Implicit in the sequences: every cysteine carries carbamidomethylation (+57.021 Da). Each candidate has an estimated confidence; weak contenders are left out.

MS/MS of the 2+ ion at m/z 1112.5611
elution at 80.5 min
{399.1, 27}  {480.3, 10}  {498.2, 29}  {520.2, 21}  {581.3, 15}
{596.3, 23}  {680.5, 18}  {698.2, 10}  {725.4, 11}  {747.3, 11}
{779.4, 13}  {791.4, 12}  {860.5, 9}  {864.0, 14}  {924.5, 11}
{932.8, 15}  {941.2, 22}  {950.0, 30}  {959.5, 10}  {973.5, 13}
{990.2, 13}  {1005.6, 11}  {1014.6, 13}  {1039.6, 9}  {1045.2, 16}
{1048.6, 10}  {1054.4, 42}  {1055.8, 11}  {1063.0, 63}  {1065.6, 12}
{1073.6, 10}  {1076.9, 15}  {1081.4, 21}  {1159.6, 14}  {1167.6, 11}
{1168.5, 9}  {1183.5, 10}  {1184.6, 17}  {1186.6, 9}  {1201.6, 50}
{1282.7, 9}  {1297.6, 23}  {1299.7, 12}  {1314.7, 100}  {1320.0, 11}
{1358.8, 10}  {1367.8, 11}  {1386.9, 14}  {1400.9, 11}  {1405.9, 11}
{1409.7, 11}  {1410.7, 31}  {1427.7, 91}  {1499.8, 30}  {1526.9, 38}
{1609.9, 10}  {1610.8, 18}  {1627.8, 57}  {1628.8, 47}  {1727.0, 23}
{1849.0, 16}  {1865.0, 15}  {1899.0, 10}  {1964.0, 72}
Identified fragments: none
Match: unknown
Measured neutral mass: 2223.108 Da

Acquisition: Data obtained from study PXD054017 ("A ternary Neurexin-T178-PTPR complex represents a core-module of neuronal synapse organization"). Organisms in this study: Mus musculus and Rattus norvegicus. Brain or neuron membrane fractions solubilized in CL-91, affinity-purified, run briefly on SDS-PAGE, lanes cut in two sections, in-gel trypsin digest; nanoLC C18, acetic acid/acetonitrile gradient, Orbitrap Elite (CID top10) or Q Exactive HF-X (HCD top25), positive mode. Recorded for this sample: material: brain membrane fraction; treatment: affinity purification with anti-GBRG2; method: Orbitrap Elite, CID top10. The digestion used trypsin. The fragment scans are low resolution (about ±0.5 m/z).